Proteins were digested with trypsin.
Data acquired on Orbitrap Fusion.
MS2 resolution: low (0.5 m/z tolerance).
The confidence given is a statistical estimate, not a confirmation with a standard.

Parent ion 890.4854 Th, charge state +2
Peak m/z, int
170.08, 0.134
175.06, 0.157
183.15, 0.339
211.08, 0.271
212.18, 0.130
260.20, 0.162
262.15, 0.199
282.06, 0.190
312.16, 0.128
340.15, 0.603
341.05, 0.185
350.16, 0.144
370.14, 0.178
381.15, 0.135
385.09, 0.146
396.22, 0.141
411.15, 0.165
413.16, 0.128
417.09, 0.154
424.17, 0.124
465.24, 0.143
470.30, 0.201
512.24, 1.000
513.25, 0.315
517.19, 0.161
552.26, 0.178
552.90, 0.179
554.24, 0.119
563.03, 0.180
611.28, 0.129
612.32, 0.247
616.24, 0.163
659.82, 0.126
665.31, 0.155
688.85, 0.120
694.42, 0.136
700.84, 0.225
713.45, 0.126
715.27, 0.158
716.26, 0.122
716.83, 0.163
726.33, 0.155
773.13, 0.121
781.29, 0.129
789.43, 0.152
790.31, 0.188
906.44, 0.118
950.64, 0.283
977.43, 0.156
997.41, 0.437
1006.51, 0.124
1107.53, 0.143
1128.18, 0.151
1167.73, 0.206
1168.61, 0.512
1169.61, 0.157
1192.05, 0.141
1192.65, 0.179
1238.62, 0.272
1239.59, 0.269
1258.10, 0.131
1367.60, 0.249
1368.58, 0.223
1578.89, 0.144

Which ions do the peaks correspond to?
262.15 y2, 512.24 y4, 611.28 y5, 997.41 y8, 1167.73 y10, 1238.62 y11, 1367.60 y12, 789.43 y14^2, 413.16 b4, 282.06 b3-H2O, 175.06 a2, 385.09 a4, 513.25 y4 13C, 1368.58 y12 13C

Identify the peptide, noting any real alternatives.
TTPLEAGLSWLVHLDK, 0.99

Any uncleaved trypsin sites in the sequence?
Zero missed sites.

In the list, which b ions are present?
b4.